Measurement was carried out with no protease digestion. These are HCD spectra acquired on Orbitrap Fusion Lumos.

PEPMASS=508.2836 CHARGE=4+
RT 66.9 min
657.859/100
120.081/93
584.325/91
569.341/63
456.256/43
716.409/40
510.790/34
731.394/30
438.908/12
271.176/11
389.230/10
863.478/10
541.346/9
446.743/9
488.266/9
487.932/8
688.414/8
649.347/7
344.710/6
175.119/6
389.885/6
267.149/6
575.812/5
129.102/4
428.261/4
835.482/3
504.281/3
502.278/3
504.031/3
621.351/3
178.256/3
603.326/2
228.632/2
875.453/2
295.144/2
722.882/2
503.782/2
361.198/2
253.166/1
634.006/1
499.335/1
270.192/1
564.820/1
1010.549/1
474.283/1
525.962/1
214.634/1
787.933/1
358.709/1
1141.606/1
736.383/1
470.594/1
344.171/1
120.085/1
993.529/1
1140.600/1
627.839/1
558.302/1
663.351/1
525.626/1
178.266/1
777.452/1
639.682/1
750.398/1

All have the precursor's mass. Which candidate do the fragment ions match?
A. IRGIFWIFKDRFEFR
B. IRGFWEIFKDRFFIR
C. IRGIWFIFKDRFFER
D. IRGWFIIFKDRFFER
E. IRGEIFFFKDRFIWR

Option E: IRGEIFFFKDRFIWR. Matched b and y fragment ions: 3 for A, 6 for B, 3 for C, 3 for D and 26 for E.

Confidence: almost certain, 99%
Peak labels:
ion	m/z
y9(2+)	657.859
F immonium	120.081
y8(2+)	584.325
b5	569.341
b4	456.256
b6	716.409
y7(2+)	510.790
y10(2+)	731.394
y9(3+)	438.908
y5(2+)	389.230
b7	863.478
a5	541.346
y6(2+)	446.743
y10(3+)+i	488.266
y10(3+)	487.932
a6	688.414
y9-NH3(2+)	649.347
y1	175.119
y8(3+)	389.885
internal FF-CO	267.149
y8-NH3(2+)	575.812
a4	428.261
a7	835.482
precursor-NH3(4+)+i	504.281
y7-NH3(2+)	502.278
precursor-NH3(4+)	504.031
y4	621.351
b4(2+)	228.632
y6-NH3	875.453
internal FF	295.144
y10-NH3(2+)	722.882
precursor-H2O(4+)	503.782
y2	361.198
b2-NH3	253.166
b2	270.192
b8	1010.549
y3	474.283
y11(3+)+i	525.962
y11(2+)	787.933
b6(2+)	358.709
b11(3+)	470.594
y2-NH3	344.171
y11(3+)	525.626
y5	777.452
y14(3+)	639.682